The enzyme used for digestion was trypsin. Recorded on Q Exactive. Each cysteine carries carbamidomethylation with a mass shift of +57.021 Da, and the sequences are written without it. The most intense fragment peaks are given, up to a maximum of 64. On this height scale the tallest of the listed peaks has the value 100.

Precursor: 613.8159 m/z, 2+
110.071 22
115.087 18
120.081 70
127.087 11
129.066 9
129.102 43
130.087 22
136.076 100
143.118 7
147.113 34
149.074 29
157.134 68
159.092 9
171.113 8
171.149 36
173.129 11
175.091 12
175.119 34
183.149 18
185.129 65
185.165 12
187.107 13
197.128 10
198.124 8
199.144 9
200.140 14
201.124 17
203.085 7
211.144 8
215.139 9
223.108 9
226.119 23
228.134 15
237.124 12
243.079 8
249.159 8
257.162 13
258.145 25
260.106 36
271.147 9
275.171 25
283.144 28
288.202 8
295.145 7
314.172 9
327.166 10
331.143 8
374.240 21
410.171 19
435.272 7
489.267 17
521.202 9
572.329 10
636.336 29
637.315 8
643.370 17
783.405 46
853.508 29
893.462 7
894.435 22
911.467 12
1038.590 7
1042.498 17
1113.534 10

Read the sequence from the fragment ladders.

The 2+ precursor ion, m/z 613.8159, has neutral mass 1225.617 Da.

y ladder as read from the C-terminus, with water plus a proton (19.018) as the base:
y1 147.113: +128.095 = K
y2 275.171: +128.058 = Q
y3 374.240: +99.069 = V
y4 489.267: +115.027 = D
y5 636.336: +147.069 = F
y6 783.405: +147.069 = F
y7 911.467: +128.062 = Q
y8 1042.498: +131.031 = M
y9 1113.534: +71.036 = A
Last y -> MH+ (whole peptide): 113.09 = L/I

So the match is LAMQFFDVQK, and its mass works out to 1225.617 Da. Note that the steps do not separate L from I.

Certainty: confident
Ion assignments: y1 = 147.113 | y2 = 275.171 | y3 = 374.240 | y4 = 489.267 | y5 = 636.336 | y6 = 783.405 | y7 = 911.467 | y8 = 1042.498 | y9 = 1113.534 | b2 = 185.129 | y1-H2O = 129.102 | y1-NH3 = 130.087 | y2-H2O = 257.162 | y2-NH3 = 258.145 | y7-NH3 = 894.435 | a2 = 157.134 | AMQ internal = 331.143 | FFD internal = 410.171 | imm F = 120.081